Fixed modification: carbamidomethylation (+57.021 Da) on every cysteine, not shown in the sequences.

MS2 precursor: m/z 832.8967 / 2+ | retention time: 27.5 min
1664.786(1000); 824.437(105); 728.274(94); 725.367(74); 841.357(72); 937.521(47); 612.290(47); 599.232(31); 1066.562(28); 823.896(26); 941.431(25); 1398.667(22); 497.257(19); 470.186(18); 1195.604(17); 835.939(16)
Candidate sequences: {"LN[Ammonia-loss]GSDEEIVIDAHNR": "70%"}
Neutral mass: 1663.779 Da
Annotated peaks:
1664.786(1000) "precursor"; 824.437(105) "y7"; 728.274(94) "b7"; 725.367(74) "y6"; 841.357(72) "b8"; 937.521(47) "y8"; 612.290(47) "y5"; 599.232(31) "b6"; 1066.562(28) "y9"; 823.896(26) "precursor-H2O^2"; 941.431(25) "unassigned"; 1398.667(22) "unassigned"; 497.257(19) "y4"; 470.186(18) "b5"; 1195.604(17) "y10"; 835.939(16) "unassigned"

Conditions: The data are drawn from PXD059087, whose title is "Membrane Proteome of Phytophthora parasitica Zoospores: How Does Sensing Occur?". The sample analysed here came from Phytophthora nicotianae. The sample: material: zoospore cell body membrane fraction; time: zoospore stage; medium: V8 liquid medium, then 2% water agar for 7 days, zoospores released in water; extract: membrane-enriched (Mem-PER), SDS-PAGE gel band in-gel tryptic digest. Proteins were cut into peptides with trypsin. MS used: timsTOF Pro.